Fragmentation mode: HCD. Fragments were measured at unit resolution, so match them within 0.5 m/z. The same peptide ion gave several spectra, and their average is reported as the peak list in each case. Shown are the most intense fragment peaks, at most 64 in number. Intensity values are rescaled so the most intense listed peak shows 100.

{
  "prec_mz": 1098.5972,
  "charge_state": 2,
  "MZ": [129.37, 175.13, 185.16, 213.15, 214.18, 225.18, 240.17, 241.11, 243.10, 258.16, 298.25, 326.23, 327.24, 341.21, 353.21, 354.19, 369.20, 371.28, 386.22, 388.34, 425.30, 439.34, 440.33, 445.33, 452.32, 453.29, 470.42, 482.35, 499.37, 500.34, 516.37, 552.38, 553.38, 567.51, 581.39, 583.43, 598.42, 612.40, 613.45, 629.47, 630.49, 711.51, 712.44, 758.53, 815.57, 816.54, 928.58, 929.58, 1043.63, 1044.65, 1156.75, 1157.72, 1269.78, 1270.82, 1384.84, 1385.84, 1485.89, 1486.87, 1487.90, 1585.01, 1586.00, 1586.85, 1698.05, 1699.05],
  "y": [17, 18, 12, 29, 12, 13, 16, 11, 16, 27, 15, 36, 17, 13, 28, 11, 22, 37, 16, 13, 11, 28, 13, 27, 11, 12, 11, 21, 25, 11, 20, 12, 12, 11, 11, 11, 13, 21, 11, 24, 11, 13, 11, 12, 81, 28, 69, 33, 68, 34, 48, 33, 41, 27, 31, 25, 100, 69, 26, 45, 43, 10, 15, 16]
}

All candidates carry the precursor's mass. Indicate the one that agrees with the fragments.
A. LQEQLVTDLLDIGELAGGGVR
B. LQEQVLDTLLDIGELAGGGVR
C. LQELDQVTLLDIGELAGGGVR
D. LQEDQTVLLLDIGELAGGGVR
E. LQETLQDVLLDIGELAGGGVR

Option: A; peptide: LQEQLVTDLLDIGELAGGGVR.

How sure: almost certain, 99%
Assigned peaks:
* 175.13 = y1
* 225.18 = b2-NH3
* 353.21 = b3-H2O
* 371.28 = b3
* 388.34 = y4
* 445.33 = y5
* 482.35 = b4-NH3
* 499.37 = b4
* 500.34 = b4+i
* 516.37 = y6
* 612.40 = b5
* 613.45 = b5+i
* 629.47 = y7
* 630.49 = y7+i
* 711.51 = b6
* 758.53 = y8
* 815.57 = y9
* 816.54 = y9+i
* 928.58 = y10
* 929.58 = y10+i
* 1043.63 = y11
* 1044.65 = y11+i
* 1156.75 = y12
* 1157.72 = y12+i
* 1269.78 = y13
* 1270.82 = y13+i
* 1384.84 = y14
* 1385.84 = y14+i
* 1485.89 = y15
* 1486.87 = y15+i
* 1585.01 = y16
* 1586.00 = y16+i
* 1698.05 = y17
* 1699.05 = y17+i